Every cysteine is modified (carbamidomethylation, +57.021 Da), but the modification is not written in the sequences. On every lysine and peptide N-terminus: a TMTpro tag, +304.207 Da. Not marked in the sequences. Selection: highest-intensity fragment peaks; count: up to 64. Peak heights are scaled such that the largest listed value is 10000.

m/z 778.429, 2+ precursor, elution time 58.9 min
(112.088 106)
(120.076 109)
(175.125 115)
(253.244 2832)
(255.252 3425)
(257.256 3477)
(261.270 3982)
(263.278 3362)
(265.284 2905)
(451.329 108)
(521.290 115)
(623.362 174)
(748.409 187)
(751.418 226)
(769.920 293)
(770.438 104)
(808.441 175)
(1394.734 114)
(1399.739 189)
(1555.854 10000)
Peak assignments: 623.362: y3 +GDK; 751.418: y4 +Q; 808.441: y5 +G; 748.409: b4
Best hit: SENLGQGDK - 90%
PTMs: only the fixed ones
Formula: C53[13C]14H112N14[15N]4O23
Share of listed intensity explained: 2%
Bond coverage: 3 of 8
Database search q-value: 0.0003
Protein's organism: Cricetulus griseus
Order not shown by the fragments: S1-L4, G7-K9

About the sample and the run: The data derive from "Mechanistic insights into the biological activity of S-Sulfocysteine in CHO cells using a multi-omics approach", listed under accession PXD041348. Sample species: Cricetulus griseus. The sample: run type: fraction series; strain: CHO-K1 GS; material: cells; extract: tryptic peptides, high pH reversed-phase fraction; fraction: fraction 1. Proteolytic enzyme: trypsin. MS/MS acquired on timsTOF Pro.